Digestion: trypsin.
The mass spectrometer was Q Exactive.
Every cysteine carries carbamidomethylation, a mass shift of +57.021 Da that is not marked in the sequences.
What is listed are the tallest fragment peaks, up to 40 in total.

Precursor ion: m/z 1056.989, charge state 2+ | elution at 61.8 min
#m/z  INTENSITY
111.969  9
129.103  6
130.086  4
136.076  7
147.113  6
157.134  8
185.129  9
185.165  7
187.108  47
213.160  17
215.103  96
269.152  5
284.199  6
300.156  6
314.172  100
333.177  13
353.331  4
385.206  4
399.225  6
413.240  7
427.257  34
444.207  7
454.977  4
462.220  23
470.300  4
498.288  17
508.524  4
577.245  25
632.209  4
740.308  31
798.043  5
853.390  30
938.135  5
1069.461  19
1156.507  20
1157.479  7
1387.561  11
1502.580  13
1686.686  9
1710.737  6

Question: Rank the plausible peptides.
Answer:
#1 DVVIALDCASSELYDEGEK (0.99)

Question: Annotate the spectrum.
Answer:
- y1-H2O, 129.10
- y1-NH3, 130.09
- Y immonium, 136.08
- y1, 147.11
- internal-IA-CO, 157.13
- internal-IA, 185.13
- internal-VI-CO, 185.17
- a2, 187.11
- internal-VI, 213.16
- b2, 215.10
- internal-ALD, 300.16
- b3, 314.17
- y3, 333.18
- internal-IALD, 413.24
- b4, 427.26
- y4-H2O, 444.21
- y4, 462.22
- a5, 470.30
- b5, 498.29
- y5, 577.25
- y6, 740.31
- y7, 853.39
- y9, 1069.46
- y10, 1156.51
- y12, 1387.56
- y13, 1502.58
- y15, 1686.69